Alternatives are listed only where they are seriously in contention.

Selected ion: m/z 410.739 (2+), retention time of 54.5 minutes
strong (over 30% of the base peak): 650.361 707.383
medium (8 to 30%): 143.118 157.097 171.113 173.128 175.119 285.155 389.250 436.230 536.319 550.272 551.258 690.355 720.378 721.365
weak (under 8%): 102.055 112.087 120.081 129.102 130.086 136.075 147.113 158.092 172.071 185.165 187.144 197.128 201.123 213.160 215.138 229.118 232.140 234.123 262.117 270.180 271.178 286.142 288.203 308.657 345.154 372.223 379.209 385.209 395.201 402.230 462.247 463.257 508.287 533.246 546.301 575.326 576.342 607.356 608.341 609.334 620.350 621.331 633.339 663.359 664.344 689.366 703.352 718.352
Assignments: y1 +R (175.119) | y2 +I (288.203) | y3 +T (389.250) | y4 +F (536.319) | y5 +N (650.361) | y6 +G (707.383) | b2 +LG (171.113) | b3 +N (285.155) | y1-17 (158.092) | y2-17 (271.178) | y3-17 (372.223) | y5-17 (633.339) | y6-18 (689.366) | y6-17 (690.355) | a2 (143.118) | internal GN (172.071) | internal TI-28 (187.144) | internal TI-18 (197.128) | internal TI (215.138) | internal NF-28 (234.123) | internal NF (262.117) | Imm-R-17 (112.087) | Imm-F (120.081)
Top hit: LGNFTIR
Match confidence: 99%
Modified residues: none | Calculated mass: 819.4603 Da | Backbone bonds with an ion: 6 of 6 | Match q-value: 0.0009 | From protein: TonB-dependent receptor (DWZ95_03505, A0A415NEG7) | Location: 406-412 | Organism: Bacteroides intestinalis | Observed mass: 819.463 Da
Probably co-isolated: VGINGFGR (2+), giving b2 (157.097) | y2 (232.140) | b3 (270.180) | y3 (379.209) | y4 (436.230) | y5 (550.272) | y6 (663.359) | y7 (720.378)

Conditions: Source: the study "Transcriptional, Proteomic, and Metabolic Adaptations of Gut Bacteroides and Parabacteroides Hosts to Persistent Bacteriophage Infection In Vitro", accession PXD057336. Cleaved with trypsin. These are HCD spectra acquired on Orbitrap Exploris 480.